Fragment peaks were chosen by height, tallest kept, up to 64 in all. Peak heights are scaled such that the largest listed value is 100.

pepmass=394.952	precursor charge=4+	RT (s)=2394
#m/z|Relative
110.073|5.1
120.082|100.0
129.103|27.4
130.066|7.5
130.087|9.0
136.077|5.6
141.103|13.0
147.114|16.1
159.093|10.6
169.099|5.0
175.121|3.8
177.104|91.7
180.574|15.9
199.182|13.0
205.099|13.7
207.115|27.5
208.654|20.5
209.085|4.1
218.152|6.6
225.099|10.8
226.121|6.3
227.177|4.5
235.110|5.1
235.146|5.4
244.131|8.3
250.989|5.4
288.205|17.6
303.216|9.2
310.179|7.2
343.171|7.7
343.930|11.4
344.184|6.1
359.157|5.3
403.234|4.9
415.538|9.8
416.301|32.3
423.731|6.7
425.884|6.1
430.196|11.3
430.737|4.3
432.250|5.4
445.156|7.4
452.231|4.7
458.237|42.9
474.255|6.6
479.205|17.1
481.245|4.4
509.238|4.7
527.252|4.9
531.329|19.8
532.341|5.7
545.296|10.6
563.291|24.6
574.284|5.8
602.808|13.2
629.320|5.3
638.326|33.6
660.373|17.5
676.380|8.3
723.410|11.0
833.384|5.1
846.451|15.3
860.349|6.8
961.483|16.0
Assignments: 147.114 = y1+, 303.216 = y2+, 416.301 = y3+, 208.654 = y3++, 531.329 = y4+, 660.373 = y5+, 846.451 = y6+, 423.731 = y6++, 961.483 = y7+, 481.245 = y7++, 545.296 = y8++, 602.808 = y9++, 638.326 = y10++, 425.884 = y10+++, 458.237 = y11+++, 343.930 = y11++++, 205.099 = b2+, 129.103 = y1-H2O+, 130.087 = y1-NH3+, 629.320 = y10-H2O++, 177.104 = a2+, 141.103 = internal-PA-CO, 169.099 = internal-PA, 244.131 = internal-DK, 359.157 = internal-DKD, 430.196 = internal-ADKD, 527.252 = internal-PADKD, 120.082 = immonium F, 159.093 = immonium W, 344.184 = y11++++ isotope
Suggested sequence: GFPADKDWEDIRK
Reliability: 99%
Competing matches: none found
Monoisotopic mass: 1575.7682 Da; Protein: Cyclin-dependent kinase 19 (CDK19, Q9BWU1); Residues: 260-272; Measured neutral mass: 1575.779 Da; Order not fixed by the main ion series: G1-F2

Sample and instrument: The sample originates from Homo sapiens. Acquired with HCD fragmentation.